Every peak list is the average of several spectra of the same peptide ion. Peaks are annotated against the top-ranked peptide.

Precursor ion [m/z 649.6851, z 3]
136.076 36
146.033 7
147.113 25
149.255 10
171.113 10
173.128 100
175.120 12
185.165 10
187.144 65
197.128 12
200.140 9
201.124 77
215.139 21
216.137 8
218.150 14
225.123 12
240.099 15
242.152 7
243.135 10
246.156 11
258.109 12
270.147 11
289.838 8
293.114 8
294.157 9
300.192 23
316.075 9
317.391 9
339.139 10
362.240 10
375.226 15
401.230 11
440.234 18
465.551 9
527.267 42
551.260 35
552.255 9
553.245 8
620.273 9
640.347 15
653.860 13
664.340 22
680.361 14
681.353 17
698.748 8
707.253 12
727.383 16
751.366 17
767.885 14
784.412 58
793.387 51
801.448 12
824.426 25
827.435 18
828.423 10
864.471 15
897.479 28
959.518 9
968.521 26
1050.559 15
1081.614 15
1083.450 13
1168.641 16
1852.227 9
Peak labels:
* 175.120 = y1
* 246.156 = y2
* 440.234 = y4
* 527.267 = y5
* 640.347 = y6
* 727.383 = y7
* 784.412 = y8
* 897.479 = y9
* 968.521 = y10
* 1081.614 = y11
* 1168.641 = y12
* 767.885 = y16^2
* 824.426 = y17^2
* 201.124 = b2
* 300.192 = b3
* 1050.559 = b11
* 173.128 = a2
* 171.113 = internal LG
* 242.152 = internal AIG
Top hit: SLVLGGDHSLAIGSISGHAR [almost certain]
Modifications: none; Calculated mass: 1946.0334 Da; Explained intensity: 44%; Cleavages seen: 14 of 19; Taxon: Homo sapiens; Order taken from the database: S1-L2, G5-H8, G17-H18

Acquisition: Material from Homo sapiens was analysed. Fragmented using HCD.